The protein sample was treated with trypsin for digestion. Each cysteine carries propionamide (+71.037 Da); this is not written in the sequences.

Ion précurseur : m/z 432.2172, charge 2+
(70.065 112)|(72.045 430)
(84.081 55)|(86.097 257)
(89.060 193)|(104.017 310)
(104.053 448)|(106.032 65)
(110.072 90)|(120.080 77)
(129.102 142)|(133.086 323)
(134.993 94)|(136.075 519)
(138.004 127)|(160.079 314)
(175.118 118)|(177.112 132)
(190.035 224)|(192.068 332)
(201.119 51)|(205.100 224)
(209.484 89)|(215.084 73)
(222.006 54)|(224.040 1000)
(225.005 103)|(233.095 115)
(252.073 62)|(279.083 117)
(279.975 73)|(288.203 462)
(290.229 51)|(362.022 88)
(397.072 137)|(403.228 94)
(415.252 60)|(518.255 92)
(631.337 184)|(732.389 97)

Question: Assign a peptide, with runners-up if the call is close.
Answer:
1. MTVEDLR	high

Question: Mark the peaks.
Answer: y2 288.203, immonium M 104.053, immonium L/I 86.097, a2 205.100, y5 631.337, y1 175.118, b2 233.095, y6 732.389, y3 403.228, b2-H2O 215.084

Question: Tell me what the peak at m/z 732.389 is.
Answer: Peak at m/z 732.389, assigned y6: the last 6 residues (TVEDLR), charge 1+.

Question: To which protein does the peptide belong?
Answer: Cancer-associated gene 1 protein homolog (Cage1, Q5IR70), residues 107 to 113.